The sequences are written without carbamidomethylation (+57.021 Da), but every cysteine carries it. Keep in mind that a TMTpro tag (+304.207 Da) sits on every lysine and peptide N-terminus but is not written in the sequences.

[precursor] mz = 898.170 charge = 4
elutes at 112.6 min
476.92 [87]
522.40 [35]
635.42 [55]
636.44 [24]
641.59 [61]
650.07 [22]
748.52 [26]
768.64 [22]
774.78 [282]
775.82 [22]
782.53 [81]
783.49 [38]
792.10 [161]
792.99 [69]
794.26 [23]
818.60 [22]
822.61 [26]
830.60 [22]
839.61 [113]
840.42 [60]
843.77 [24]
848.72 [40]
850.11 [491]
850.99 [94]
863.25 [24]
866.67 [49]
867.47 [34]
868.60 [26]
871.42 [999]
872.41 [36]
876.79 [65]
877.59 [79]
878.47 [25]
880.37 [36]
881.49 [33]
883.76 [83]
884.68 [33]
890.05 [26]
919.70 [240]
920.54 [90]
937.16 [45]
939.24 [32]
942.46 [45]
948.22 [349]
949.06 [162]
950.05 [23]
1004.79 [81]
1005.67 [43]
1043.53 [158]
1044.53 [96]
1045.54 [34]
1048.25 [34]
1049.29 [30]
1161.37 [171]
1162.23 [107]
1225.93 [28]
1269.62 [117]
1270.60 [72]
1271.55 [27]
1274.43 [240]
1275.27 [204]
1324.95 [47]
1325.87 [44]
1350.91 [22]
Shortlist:
* GADSFCTPEPESLGPGTPGFPEQEEDELHR: probable
Formula: C148[13C]7H230N38[15N]2O56S
Explained intensity: 47%
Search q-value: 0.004
Species: Homo sapiens
Precursor neutral mass: 3588.651 Da
Order taken from the database: G1-S4, P8-E9, P10-E11, S12-L13, P15-R30
What each peak is:
y23+++ 850.11
y17++ 948.22
y21+++ 774.78
y16++ 919.70
y23++ 1274.43
y21++ 1161.37
y13++ or b12++ 792.10
b7+ 1043.53
b9+ 1269.62
b7+ M+1 1044.53
y24+++ 883.76
b5+ 782.53
y18++ or b17++ 1004.79
b9+ M+1 1270.60
b4+ 635.42
b6+ 942.46
b5+ M+1 783.49
y19++ 1048.25
b4+ M+1 636.44

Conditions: The biological material was derived from Homo sapiens. Sample conditions: strain: HEK293A; material: cells; extract: streptavidin pulldown of biotinylated proteins; multiplexed conditions: Galphaq(Q209L)-TurboID, Galphaq(wild type)-TurboID, TurboID-CaaX control. Proteolytic enzyme: trypsin. Acquisition: CID on Orbitrap Fusion. Fragment m/z values are accurate only to about 0.5.